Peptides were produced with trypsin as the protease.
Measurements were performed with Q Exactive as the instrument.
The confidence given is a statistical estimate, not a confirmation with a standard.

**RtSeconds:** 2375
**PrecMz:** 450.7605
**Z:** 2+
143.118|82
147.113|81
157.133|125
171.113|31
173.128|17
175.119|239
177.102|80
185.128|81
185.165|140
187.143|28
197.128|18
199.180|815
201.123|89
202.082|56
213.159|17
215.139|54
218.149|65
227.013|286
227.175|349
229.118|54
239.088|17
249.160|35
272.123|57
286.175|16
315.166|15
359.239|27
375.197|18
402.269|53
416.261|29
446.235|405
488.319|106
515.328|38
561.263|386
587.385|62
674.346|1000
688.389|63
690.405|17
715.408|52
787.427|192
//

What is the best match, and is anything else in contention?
{"LLLDAAQ[+0.9840]R": 0.85, "IILDVDGR": 0.10}
More than one sequence is compatible with the scan.

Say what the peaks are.
y_1 at 175.119; y_3 at 375.197; y_4 at 446.235; y_5 at 561.263; y_6 at 674.346; y_7 at 787.427; b_2 at 227.175; a_2 at 199.180; internal LD-CO at 201.123; internal LD at 229.118; internal AAQ[+0.9840] at 272.123